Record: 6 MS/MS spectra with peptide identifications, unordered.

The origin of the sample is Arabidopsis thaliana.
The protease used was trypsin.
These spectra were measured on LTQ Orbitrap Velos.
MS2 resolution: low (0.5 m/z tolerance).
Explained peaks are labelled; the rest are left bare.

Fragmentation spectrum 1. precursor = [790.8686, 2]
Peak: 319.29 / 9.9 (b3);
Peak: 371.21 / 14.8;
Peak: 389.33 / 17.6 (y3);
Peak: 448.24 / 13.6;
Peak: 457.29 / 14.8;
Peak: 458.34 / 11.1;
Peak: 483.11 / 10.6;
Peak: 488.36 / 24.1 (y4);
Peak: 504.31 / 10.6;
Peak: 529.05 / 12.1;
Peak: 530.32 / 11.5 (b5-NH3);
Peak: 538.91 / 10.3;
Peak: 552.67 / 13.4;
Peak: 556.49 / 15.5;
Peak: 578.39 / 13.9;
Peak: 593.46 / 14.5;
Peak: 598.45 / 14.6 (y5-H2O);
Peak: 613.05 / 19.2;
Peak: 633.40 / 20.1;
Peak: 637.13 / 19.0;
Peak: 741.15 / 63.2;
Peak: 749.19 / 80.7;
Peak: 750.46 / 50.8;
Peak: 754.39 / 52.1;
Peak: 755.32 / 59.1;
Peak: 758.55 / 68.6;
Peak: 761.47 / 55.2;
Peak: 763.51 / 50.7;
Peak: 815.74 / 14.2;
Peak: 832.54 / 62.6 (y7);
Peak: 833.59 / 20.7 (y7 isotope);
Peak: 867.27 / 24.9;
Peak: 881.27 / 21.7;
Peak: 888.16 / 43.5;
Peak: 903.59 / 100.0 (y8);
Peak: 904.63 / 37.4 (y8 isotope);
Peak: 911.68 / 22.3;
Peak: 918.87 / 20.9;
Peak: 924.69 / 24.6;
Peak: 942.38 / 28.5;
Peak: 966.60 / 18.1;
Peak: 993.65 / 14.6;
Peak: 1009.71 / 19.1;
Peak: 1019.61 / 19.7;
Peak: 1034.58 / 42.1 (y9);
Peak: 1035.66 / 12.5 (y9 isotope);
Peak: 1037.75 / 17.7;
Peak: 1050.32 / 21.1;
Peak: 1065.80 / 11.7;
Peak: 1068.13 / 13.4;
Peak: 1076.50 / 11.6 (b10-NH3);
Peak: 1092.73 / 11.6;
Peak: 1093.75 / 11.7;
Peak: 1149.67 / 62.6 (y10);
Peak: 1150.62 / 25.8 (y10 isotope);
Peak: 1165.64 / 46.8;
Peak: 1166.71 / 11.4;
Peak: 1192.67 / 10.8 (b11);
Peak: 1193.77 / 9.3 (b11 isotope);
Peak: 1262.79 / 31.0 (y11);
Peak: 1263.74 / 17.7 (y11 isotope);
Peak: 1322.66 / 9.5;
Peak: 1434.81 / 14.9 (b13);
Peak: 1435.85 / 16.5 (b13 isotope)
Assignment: GNM[Oxidation]IDMADTQVEIK
How sure: confident
Also possible: none close
Theoretical neutral mass: 1579.7222 Da
Intensity explained: 33%
Order not fixed by the main ion series: G1-M3, D8-Q10, E12-I13

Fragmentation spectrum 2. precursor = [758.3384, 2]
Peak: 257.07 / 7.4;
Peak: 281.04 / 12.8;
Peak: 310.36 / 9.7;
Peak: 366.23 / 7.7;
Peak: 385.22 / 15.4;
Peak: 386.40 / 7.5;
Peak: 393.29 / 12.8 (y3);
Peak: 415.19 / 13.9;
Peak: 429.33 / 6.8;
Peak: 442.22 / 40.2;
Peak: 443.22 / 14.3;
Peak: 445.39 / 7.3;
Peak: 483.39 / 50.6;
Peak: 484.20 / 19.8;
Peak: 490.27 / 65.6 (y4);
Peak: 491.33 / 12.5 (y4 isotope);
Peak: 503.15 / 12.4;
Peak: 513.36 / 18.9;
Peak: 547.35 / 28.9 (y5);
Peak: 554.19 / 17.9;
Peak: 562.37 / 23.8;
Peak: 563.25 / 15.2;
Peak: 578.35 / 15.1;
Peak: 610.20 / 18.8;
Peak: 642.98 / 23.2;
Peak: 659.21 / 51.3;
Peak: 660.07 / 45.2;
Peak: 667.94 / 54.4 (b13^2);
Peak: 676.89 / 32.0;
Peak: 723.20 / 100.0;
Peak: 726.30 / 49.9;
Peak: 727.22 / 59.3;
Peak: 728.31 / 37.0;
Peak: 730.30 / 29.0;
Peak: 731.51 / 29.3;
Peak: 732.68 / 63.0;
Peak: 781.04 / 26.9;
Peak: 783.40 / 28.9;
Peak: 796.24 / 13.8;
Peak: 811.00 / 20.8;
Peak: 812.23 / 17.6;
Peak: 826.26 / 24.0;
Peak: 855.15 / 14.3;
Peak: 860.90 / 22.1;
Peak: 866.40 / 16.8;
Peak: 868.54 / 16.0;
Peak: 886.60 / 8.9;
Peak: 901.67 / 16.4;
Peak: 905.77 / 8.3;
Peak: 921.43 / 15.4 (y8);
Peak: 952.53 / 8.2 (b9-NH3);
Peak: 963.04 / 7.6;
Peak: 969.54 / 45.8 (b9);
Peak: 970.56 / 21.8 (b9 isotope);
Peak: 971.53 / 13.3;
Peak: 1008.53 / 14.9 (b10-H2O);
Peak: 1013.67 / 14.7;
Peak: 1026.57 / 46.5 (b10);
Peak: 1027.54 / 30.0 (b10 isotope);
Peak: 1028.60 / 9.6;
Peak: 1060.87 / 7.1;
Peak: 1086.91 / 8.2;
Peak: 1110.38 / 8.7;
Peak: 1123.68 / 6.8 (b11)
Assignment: VPHGGM[Oxidation]YPNGPPNY
How sure: fairly confident
Also possible: none close
Theoretical neutral mass: 1514.6612 Da
Intensity explained: 24%
Organism: Arabidopsis thaliana
Order not fixed by the main ion series: V1-M6, Y7-N9, P12-N13

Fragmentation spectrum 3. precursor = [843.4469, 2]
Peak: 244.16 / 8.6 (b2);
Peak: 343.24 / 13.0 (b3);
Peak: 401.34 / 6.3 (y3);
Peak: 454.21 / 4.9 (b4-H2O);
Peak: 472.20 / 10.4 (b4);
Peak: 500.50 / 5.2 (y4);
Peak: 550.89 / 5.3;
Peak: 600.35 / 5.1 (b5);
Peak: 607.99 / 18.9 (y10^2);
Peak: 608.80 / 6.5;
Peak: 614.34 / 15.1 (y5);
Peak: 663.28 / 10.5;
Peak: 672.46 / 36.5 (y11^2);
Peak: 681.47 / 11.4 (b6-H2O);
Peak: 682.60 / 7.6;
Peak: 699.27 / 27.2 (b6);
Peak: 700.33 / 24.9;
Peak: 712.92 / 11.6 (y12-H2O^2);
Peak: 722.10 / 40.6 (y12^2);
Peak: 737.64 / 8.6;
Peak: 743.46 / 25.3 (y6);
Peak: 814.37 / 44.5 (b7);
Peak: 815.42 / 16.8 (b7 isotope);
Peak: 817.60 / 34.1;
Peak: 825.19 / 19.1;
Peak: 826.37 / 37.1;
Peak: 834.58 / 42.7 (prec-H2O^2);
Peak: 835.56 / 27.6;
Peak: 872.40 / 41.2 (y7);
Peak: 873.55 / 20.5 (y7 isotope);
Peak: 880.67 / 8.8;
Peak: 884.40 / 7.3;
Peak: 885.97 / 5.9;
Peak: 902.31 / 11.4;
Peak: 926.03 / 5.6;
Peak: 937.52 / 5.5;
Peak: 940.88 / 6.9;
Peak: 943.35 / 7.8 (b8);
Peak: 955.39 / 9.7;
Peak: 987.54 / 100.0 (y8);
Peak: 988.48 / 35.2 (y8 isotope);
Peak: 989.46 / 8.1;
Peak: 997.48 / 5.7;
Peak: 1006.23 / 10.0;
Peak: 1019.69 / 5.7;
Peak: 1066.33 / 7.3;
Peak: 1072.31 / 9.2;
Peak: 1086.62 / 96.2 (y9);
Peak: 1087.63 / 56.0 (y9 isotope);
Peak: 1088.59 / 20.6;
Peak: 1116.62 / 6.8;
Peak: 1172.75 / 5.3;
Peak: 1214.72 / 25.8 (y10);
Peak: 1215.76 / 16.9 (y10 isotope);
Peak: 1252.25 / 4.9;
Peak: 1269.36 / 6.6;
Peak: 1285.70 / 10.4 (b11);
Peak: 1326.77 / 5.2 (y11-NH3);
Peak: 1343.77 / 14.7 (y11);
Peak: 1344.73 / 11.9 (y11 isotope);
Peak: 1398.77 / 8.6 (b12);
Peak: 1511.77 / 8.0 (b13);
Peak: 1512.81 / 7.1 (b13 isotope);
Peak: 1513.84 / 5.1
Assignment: GWVEKVDEENVLIR
How sure: confident
Also possible: none close
Theoretical neutral mass: 1684.8784 Da
Intensity explained: 71%
Organism: Arabidopsis thaliana
Order not fixed by the main ion series: G1-W2

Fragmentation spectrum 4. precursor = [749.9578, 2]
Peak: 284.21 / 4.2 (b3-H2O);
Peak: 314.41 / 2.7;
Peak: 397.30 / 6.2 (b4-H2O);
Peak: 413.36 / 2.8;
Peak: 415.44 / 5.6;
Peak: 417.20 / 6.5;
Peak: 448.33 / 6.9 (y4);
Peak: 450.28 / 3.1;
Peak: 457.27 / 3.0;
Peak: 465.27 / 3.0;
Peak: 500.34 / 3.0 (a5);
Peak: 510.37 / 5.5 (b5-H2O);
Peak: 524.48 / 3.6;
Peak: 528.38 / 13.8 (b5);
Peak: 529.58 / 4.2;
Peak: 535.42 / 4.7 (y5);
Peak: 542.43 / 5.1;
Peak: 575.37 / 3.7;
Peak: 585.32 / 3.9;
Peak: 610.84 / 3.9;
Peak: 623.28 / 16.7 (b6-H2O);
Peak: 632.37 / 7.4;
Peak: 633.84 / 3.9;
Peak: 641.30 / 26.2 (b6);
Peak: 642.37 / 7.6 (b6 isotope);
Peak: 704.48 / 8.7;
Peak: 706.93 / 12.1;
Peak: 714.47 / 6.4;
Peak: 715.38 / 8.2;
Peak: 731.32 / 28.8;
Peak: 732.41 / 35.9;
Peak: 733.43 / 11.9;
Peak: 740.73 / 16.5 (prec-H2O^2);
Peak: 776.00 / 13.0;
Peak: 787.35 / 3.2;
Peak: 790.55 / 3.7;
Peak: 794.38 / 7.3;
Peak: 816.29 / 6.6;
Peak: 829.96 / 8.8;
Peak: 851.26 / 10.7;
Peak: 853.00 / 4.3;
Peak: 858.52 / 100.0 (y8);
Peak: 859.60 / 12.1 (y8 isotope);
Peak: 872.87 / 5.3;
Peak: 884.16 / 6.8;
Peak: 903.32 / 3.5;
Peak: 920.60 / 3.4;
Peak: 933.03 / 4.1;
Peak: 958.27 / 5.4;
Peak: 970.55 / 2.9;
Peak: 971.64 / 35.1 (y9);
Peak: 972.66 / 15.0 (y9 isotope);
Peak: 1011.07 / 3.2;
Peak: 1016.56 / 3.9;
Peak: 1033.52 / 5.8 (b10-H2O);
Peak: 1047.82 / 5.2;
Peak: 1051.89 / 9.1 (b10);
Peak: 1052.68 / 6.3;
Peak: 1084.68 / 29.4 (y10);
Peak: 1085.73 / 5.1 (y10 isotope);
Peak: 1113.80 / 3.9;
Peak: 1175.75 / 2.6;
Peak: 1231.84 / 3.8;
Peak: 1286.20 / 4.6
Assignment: DVSILIPLLSSLTK
How sure: fairly confident
Also possible: none close
Theoretical neutral mass: 1497.9018 Da
Intensity explained: 52%
Order not fixed by the main ion series: D1-I4, P7-L9, S11-K14

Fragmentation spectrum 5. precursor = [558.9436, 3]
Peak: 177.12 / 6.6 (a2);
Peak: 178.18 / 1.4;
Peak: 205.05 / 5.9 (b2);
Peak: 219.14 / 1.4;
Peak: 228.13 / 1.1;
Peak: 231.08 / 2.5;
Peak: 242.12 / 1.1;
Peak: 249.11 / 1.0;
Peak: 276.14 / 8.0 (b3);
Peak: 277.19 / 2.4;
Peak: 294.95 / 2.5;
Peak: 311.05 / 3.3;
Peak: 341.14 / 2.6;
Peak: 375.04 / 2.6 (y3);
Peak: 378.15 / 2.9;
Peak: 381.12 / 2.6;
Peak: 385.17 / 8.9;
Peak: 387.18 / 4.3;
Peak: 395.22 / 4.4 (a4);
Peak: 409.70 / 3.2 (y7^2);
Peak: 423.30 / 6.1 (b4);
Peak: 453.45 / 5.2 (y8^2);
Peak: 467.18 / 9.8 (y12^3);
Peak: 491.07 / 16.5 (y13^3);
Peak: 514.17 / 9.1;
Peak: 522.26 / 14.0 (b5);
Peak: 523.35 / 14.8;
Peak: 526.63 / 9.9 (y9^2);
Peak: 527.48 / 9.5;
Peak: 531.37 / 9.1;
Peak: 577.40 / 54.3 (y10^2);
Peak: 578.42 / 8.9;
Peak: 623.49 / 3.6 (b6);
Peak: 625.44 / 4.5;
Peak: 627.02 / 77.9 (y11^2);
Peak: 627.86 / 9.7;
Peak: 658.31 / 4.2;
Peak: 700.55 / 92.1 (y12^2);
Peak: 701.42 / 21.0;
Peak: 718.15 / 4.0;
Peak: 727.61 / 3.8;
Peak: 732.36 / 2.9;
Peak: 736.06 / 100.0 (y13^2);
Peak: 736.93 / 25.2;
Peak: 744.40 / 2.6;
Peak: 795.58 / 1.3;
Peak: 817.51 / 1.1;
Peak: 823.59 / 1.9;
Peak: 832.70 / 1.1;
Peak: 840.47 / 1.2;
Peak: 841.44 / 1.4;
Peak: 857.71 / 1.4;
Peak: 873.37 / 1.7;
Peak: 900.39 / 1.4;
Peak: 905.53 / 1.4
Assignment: GFAFVTM[Oxidation]SSLKDAER
How sure: confident
Also possible: none close
Theoretical neutral mass: 1673.8083 Da
Intensity explained: 70%
Order not fixed by the main ion series: G1-F2, S9-D12, A13-R15

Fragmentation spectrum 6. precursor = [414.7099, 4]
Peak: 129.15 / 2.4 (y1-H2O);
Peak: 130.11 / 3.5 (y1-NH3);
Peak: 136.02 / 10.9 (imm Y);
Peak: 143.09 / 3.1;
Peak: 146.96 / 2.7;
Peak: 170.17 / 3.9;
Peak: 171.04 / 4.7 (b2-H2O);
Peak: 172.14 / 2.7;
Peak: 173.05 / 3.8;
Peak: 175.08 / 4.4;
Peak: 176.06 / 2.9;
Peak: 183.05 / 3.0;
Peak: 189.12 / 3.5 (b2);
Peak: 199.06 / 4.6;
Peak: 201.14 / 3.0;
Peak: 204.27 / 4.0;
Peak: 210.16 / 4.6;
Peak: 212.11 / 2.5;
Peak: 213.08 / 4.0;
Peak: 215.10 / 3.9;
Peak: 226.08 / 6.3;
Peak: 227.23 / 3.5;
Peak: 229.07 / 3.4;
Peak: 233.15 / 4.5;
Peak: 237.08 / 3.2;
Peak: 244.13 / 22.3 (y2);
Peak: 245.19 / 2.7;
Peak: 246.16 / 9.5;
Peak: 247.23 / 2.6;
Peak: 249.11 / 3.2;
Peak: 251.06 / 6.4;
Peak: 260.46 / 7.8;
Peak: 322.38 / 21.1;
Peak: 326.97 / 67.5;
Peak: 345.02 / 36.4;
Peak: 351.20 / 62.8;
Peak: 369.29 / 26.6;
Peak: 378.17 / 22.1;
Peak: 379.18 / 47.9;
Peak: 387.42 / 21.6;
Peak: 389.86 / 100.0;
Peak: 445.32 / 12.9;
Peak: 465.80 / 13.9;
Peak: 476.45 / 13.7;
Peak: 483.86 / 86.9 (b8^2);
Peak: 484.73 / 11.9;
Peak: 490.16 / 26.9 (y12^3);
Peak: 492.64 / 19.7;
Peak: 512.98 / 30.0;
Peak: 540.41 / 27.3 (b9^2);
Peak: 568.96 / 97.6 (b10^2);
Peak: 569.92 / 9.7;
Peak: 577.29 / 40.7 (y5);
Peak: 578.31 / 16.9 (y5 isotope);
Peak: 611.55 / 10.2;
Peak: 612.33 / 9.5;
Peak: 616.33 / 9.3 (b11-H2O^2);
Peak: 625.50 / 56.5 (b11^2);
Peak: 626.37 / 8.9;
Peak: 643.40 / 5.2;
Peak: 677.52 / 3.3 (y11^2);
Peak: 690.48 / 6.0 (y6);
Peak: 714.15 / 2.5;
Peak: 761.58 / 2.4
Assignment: STNPHHEYIGLYPK
How sure: confident
Also possible: none close
Theoretical neutral mass: 1654.8104 Da
Intensity explained: 39%
Order not fixed by the main ion series: S1-T2, P4-Y8, P13-K14